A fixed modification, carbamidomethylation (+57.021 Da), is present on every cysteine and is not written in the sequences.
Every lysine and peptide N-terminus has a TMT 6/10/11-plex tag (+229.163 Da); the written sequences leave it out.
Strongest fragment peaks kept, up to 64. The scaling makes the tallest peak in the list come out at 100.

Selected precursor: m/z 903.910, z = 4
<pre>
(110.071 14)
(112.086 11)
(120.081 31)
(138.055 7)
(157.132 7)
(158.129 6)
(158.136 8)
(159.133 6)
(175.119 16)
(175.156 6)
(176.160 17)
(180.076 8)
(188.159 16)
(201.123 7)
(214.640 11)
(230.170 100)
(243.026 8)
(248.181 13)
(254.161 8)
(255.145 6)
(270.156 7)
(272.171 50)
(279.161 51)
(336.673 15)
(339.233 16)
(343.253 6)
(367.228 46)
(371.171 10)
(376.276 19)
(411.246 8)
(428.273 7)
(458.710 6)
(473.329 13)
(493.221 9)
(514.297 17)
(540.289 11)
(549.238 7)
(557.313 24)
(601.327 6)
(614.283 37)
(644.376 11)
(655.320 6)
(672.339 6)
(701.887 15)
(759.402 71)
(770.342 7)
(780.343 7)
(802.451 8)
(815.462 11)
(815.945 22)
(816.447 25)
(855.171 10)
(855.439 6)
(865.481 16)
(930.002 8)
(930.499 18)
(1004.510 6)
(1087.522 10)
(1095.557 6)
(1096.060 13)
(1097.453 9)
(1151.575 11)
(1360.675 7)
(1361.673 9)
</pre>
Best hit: HFSTLKDDDLVEFS(+79.97)DLES(+79.97)EDDERPR (0.99)
Mods: phosphorylation on S14 and phosphorylation on S18
Molecular formula: C143[13C]8H234N36[15N]2O60P2
Explained intensity: 73%
Cleavages seen: 16 of 24
Source protein: Chromodomain-helicase-DNA-binding protein 8 (CHD8, Q9HCK8)
Protein positions: 1407-1431
Taxon: Homo sapiens
Observed mass: 3611.611 Da
Peak assignments:
<pre>
(110.071 14) "imm. H"
(112.086 11) "imm. R-17"
(120.081 31) "imm. F"
(138.055 7) "unassigned"
(157.132 7) "unassigned"
(158.129 6) "unassigned"
(158.136 8) "unassigned"
(159.133 6) "unassigned"
(175.119 16) "y1"
(175.156 6) "unassigned"
(176.160 17) "unassigned"
(180.076 8) "unassigned"
(188.159 16) "unassigned"
(201.123 7) "unassigned"
(214.640 11) "y3(2+)"
(230.170 100) "whole tag"
(243.026 8) "unassigned"
(248.181 13) "unassigned"
(254.161 8) "y2-18"
(255.145 6) "y2-17"
(270.156 7) "y4-18(2+)"
(272.171 50) "y2"
(279.161 51) "y4(2+)"
(336.673 15) "y5(2+)"
(339.233 16) "a1"
(343.253 6) "unassigned"
(367.228 46) "b1"
(371.171 10) "unassigned"
(376.276 19) "unassigned"
(411.246 8) "y3-17"
(428.273 7) "y3"
(458.710 6) "y7(2+)"
(473.329 13) "unassigned"
(493.221 9) "y8-98(2+)"
(514.297 17) "b2"
(540.289 11) "y4-17"
(549.238 7) "unassigned"
(557.313 24) "y4"
(601.327 6) "b3"
(614.283 37) "y10-98(2+)"
(644.376 11) "b7(2+)"
(655.320 6) "y5-17"
(672.339 6) "y5"
(701.887 15) "b8(2+)"
(759.402 71) "b9(2+)"
(770.342 7) "y6-17"
(780.343 7) "unassigned"
(802.451 8) "unassigned"
(815.462 11) "b5"
(815.945 22) "b10(2+)"
(816.447 25) "b10(2+) M+1"
(855.171 10) "unassigned"
(855.439 6) "unassigned"
(865.481 16) "b11(2+)"
(930.002 8) "b12(2+)"
(930.499 18) "unassigned"
(1004.510 6) "unassigned"
(1087.522 10) "unassigned"
(1095.557 6) "b15-98(2+)"
(1096.060 13) "b15-98(2+) M+1"
(1097.453 9) "unassigned"
(1151.575 11) "unassigned"
(1360.675 7) "unassigned"
(1361.673 9) "unassigned"
</pre>

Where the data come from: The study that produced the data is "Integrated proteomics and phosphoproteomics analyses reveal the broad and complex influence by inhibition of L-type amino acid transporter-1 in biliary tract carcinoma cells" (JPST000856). The sample derives from Homo sapiens. Sample conditions: strain: KKU-213; material: biliary tract cancer cells; extract: IMAC phosphopeptide enrichment. Cleaved with trypsin. Acquired on Q Exactive.